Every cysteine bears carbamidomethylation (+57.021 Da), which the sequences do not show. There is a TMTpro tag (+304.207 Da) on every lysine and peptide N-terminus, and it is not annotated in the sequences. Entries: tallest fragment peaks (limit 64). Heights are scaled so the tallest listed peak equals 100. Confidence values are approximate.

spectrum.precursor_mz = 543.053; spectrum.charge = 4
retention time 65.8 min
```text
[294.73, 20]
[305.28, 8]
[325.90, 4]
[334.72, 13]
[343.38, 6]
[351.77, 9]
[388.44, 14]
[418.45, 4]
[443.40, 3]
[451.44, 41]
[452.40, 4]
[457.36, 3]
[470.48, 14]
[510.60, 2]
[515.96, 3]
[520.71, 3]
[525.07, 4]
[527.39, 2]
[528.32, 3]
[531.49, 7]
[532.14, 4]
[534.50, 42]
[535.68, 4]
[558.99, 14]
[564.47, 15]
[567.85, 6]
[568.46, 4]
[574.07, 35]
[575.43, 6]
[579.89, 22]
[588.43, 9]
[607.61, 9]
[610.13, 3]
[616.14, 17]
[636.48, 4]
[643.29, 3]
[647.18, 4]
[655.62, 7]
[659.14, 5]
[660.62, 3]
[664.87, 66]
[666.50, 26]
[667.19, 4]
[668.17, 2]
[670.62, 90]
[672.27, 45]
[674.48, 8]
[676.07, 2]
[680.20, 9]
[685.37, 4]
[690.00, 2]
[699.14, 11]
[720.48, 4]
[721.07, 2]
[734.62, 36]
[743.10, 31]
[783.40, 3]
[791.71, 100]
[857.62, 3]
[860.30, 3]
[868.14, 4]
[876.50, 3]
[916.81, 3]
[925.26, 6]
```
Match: LMSFRPICSANHK - very strong, 99%
Modifications: only the fixed ones
Theoretical neutral mass: 2168.1844 Da
Explained intensity: 37%
Backbone bonds with an ion: 9 of 12
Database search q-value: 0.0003
Organism: Mus musculus
Neutral mass: 2168.183 Da
Order not fixed by the main ion series: M2-S3, P6-I7, C8-S9
Matched peaks:
294.73,y2++
351.77,y3++
418.45,b1
451.44,y1
452.40,y1 M+1
470.48,b5++
574.07,b12+++
575.43,b7++
588.43,y2
616.14,y8++
636.48,b3
699.14,b9++
734.62,b10++
783.40,b4
791.71,b11++
876.50,y12++

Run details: This one is from Mus musculus. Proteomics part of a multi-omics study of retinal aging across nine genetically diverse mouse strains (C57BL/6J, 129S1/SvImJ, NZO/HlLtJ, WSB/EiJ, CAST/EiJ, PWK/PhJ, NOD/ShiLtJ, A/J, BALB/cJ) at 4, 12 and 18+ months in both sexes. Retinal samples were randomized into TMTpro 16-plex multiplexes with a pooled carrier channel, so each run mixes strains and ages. Digestion of the proteins employed trypsin. Fragmentation by CID; spectra measured on Orbitrap Eclipse. MS2 resolution: low (0.5 m/z tolerance).